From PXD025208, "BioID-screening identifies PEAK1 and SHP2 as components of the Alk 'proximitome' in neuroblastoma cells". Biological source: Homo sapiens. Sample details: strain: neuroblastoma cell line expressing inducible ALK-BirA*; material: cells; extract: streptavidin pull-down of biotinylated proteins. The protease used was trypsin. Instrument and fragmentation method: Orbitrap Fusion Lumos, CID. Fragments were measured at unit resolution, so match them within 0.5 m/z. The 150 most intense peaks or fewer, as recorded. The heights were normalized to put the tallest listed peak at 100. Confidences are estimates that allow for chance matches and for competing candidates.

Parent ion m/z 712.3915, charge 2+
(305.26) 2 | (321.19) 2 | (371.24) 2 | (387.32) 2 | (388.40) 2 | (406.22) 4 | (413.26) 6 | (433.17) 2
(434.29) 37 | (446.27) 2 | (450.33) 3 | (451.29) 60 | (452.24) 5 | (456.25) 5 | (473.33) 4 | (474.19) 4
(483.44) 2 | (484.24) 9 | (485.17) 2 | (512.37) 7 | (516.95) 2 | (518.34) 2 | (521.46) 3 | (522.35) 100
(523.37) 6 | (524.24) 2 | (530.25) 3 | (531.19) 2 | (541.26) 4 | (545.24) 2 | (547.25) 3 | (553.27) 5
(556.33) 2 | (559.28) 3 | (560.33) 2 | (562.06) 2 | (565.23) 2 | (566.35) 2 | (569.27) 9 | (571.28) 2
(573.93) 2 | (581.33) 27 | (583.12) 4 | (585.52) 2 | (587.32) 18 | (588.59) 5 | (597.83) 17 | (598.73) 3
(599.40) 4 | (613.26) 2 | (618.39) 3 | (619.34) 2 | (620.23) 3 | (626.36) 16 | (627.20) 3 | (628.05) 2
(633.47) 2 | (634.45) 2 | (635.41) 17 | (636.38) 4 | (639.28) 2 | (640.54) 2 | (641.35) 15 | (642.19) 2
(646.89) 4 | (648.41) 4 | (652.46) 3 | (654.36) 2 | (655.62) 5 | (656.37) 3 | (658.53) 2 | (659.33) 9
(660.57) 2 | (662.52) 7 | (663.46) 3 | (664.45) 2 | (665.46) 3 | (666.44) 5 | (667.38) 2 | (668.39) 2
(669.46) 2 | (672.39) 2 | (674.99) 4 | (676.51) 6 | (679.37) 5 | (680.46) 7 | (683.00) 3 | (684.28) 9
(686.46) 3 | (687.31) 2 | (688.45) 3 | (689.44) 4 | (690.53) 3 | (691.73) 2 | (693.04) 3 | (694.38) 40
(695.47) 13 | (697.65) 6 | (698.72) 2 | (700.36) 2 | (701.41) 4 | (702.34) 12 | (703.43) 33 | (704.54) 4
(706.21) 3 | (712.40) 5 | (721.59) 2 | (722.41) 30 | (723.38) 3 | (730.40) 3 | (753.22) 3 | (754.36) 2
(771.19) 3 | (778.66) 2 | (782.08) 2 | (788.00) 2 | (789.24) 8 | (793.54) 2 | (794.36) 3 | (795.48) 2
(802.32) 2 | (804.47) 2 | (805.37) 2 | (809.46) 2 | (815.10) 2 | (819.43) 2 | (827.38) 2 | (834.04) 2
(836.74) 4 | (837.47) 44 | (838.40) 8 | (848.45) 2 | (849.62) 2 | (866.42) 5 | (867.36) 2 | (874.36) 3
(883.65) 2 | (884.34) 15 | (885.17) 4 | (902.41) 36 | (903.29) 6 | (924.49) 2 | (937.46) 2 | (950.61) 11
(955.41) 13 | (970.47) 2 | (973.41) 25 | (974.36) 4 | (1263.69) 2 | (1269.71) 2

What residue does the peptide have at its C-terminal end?
K, that is, lysine.

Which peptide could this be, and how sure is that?
GDGPFLDSLAK(tmtpro), 0.99

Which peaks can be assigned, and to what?
522.35 y2 | 451.29 y1 | 837.47 y5 | 434.29 y1-17 | 902.41 b9 | 703.43 p-18(2+) | 722.41 y4 | 973.41 b10 | 587.32 b6 | 597.83 y8(2+) | 635.41 y3 | 626.36 y9(2+) | 884.34 b9-18 | 955.41 b10-18 | 702.34 b7 | 950.61 y6 | 569.27 b6-18 | 684.28 b7-18 | 789.24 b8 | 838.40 y5+i | 523.37 y2+i | 903.29 b9+i | 456.25 b5-18 | 452.24 y1+i | 974.36 b10+i | 636.38 y3+i | 885.17 b9-18+i | 723.38 y4+i | 618.39 y3-17

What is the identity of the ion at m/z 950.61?
m/z 950.61 corresponds to y6, i.e. the last 6 residues (LDSLAK), charge 1+.

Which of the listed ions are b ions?
b6, b7, b8, b9 and b10.

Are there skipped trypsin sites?
No missed sites.